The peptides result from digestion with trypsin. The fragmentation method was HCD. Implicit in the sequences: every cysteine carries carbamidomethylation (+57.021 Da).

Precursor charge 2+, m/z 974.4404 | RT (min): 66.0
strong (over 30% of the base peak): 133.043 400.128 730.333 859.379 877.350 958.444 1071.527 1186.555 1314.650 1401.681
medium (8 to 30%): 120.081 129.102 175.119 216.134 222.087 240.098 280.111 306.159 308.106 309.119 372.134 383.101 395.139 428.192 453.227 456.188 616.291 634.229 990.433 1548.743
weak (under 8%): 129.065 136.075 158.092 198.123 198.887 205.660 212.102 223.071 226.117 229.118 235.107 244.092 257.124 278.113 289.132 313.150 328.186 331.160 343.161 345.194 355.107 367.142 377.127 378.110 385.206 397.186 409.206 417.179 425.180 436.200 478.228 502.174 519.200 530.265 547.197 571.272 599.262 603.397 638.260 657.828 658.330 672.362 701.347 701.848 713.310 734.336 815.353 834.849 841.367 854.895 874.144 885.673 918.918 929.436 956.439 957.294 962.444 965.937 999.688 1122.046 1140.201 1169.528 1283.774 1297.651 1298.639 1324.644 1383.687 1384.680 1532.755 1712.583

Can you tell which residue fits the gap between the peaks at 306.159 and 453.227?
The separation is 147.068, consistent with phenylalanine (F) at residue mass 147.068.

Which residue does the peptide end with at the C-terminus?
Arginine [R].

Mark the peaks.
[(400.13, "b(3)"), (1186.56, "y(9)"), (958.44, "y(7)"), (1071.53, "y(8)"), (1401.68, "y(11)"), (859.38, "y(6)"), (1314.65, "y(10)"), (133.04, "C(cam) immonium"), (877.35, "b(7)"), (730.33, "y(5)"), (175.12, "y(1)"), (240.10, "b(2)"), (453.23, "y(3)"), (280.11, "internal CF-CO"), (216.13, "internal SK"), (616.29, "y(4)"), (1548.74, "y(12)"), (372.13, "a(3)"), (306.16, "y(2)"), (395.14, "internal CFS"), (990.43, "b(8)"), (308.11, "internal CF"), (222.09, "b(2)-H2O"), (383.10, "b(3)-NH3"), (634.23, "b(5)"), (120.08, "F immonium"), (547.20, "b(4)"), (377.13, "internal CFS-H2O"), (331.16, "internal SKD"), (1169.53, "y(9)-NH3"), (478.23, "internal FSKD"), (962.44, "a(8)"), (436.20, "y(3)-NH3"), (289.13, "y(2)-NH3"), (136.08, "Y immonium"), (235.11, "internal FS"), (658.33, "y(10)++ iso1"), (198.12, "internal SK-H2O"), (657.83, "y(10)++"), (701.85, "y(11)++ iso1"), (713.31, "y(5)-NH3"), (854.90, "y(13)++"), (158.09, "y(1)-NH3"), (519.20, "a(4)"), (212.10, "a(2)"), (229.12, "internal DI"), (701.35, "y(11)++"), (343.16, "internal VEN"), (841.37, "y(6)-H2O"), (313.15, "internal SKD-H2O"), (278.11, "internal NY"), (328.19, "internal DIV"), (599.26, "y(4)-NH3"), (425.18, "internal NYF"), (244.09, "internal EN"), (918.92, "y(14)++"), (223.07, "b(2)-NH3")]

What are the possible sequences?
(pyro)-QQCFSKDIVENYFMR - 0.99